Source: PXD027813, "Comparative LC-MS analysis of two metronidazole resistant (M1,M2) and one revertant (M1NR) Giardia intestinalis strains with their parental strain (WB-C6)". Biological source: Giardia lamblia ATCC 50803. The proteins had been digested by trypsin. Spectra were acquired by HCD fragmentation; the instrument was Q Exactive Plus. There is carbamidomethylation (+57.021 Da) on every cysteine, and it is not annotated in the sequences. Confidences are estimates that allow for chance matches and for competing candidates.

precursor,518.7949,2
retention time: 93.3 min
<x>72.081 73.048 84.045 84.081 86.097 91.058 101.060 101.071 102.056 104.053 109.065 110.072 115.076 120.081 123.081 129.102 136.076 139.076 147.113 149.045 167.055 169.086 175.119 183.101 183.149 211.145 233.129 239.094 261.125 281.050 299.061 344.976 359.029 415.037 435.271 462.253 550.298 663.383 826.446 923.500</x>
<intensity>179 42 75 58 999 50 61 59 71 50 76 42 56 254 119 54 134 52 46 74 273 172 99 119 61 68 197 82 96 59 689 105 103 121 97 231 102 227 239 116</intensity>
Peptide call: IPYLDLFR
Posterior probability: 99%
Modified residues: none; Chemical formula: C51H77N11O12; Theoretical neutral mass: 1035.5753 Da; Precursor mass error: -0.1 ppm; Bond coverage: 6 of 7; Measured neutral mass: 1035.575 Da
Assigned peaks:
L/I immonium: 86.097
F immonium: 120.081
Y immonium: 136.076
y1: 175.119
a2: 183.149
b2: 211.145
internal PY-CO: 233.129
internal PY: 261.125
y3: 435.271
y7^2: 462.253
y4: 550.298
y5: 663.383
y6: 826.446
y7: 923.500